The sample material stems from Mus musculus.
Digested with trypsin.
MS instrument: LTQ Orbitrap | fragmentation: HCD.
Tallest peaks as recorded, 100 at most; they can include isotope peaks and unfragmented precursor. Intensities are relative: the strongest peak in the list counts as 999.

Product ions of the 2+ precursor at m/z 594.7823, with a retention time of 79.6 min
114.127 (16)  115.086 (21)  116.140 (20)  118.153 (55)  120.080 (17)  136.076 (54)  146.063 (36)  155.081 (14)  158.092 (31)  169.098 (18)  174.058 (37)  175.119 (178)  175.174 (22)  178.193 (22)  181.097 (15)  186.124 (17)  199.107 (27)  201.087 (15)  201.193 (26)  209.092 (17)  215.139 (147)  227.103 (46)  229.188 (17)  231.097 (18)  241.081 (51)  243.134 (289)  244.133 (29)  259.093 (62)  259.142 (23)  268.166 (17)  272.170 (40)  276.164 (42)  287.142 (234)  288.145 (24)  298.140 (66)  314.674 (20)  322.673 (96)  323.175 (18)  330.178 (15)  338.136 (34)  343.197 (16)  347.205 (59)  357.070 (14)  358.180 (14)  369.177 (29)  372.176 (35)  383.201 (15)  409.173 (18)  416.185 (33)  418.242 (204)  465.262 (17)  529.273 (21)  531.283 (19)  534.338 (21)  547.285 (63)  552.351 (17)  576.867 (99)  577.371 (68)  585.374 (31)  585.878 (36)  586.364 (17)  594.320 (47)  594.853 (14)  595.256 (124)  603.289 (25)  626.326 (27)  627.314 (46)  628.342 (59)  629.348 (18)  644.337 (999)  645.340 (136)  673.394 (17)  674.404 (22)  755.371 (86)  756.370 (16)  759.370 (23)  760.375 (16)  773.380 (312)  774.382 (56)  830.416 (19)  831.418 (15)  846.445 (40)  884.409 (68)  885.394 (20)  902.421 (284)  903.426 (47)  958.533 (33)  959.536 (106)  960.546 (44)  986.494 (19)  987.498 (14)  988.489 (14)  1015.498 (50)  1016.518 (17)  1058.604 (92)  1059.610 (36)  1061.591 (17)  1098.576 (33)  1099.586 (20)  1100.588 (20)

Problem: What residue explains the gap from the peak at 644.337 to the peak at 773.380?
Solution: The spacing comes out at 129.043. That corresponds to glutamate (E), residue mass 129.043.

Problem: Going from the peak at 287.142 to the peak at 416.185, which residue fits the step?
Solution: Delta = 129.043; match: glutamate (E) (residue mass 129.043).

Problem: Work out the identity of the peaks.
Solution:
a1: 146.06
y1-17: 158.09
b1: 174.06
y1: 175.12
int EP-28: 199.11
int EA: 201.09
int EP-18: 209.09
int LE-28: 215.14
int EP: 227.10
int EE-28: 231.10
int EE-18: 241.08
int LE: 243.13
int EE: 259.09
y2-17: 259.14
y2: 276.16
b2: 287.14
b2 isotope: 288.15
int PEA: 298.14
y6^2+: 322.67
y6^2+ isotope: 323.18
y3-17: 330.18
y3: 347.21
int PEAA: 369.18
int LEE: 372.18
b3: 416.19
y4: 418.24
y5-18: 529.27
y5: 547.29
y6-18: 626.33
y6-17: 627.31
y6: 644.34
y6 isotope: 645.34
y7-18: 755.37
y7-18 isotope: 756.37
y7: 773.38
y7 isotope: 774.38
y8-18: 884.41
y8-17: 885.39
y8: 902.42
y8 isotope: 903.43
y9: 1015.50

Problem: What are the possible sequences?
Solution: (ac)-MLEEPEAATR (confidence 99%)

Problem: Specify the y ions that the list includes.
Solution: y1, y2, y3, y4, y5, y6, y7, y8 and y9.

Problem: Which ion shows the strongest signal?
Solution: The signal at m/z 644.337 is annotated y6: the last 6 residues (PEAATR), charge 1+.